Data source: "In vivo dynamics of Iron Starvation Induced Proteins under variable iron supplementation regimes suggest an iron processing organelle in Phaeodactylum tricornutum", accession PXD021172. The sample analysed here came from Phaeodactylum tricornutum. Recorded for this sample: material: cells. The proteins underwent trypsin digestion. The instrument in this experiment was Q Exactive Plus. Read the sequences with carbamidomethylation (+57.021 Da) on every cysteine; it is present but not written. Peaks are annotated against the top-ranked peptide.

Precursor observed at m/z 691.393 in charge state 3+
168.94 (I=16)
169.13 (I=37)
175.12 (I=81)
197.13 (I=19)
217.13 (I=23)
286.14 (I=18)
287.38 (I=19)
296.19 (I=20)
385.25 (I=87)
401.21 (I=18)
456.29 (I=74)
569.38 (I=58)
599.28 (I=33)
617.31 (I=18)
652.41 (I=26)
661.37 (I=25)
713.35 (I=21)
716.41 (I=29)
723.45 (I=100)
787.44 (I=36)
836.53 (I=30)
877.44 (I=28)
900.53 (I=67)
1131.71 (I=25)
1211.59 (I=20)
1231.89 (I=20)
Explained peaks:
  169.13 int. PV-CO
  197.13 int. PV
  286.14 a3
  296.19 int. PVV
  385.25 y3
  401.21 int. PFGV
  456.29 y4
  569.38 y5
  599.28 b6-H2O
  652.41 y6-CH4SO
  661.37 int. PFGVLF
  716.41 y6
  723.45 y7-CH4SO
  787.44 y7
  836.53 y8-CH4SO
  877.44 b8
  900.53 y8
Sequence: ESPFGVLFPVVIAM[Oxidation]LAPLR
Conf.: good
Chemical formula: C99H158N22O24S | Matched intensity: 74% | Bonds covered: 7 of 18 | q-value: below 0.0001 | Neutral mass: 2071.157 Da | Residues whose order the peaks leave open: E1-F8, P9-V11, P17-R19